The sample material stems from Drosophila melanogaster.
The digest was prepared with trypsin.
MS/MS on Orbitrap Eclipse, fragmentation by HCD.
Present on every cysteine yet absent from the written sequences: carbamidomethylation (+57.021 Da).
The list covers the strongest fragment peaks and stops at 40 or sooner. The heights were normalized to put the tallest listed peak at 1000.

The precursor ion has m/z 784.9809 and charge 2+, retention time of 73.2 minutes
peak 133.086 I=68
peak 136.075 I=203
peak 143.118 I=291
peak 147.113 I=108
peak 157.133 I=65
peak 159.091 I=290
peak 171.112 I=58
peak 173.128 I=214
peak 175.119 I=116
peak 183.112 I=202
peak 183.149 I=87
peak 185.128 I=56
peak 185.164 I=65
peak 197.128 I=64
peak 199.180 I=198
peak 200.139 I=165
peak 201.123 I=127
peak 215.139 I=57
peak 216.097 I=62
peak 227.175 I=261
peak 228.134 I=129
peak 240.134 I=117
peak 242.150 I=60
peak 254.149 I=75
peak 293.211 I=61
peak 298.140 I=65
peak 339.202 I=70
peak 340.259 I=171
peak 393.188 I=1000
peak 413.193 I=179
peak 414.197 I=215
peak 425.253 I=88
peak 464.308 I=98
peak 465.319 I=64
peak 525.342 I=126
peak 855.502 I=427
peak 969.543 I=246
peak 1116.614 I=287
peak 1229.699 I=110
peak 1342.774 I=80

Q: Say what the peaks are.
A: [(175.119, "y1"), (199.180, "a2"), (227.175, "b2"), (340.259, "b3"), (855.502, "y7"), (969.543, "y8"), (1116.614, "y9"), (1229.699, "y10"), (1342.774, "y11")]

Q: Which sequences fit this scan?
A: LILLFNPTLLQQR [near certain, 99%]

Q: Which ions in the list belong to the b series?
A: b2 and b3.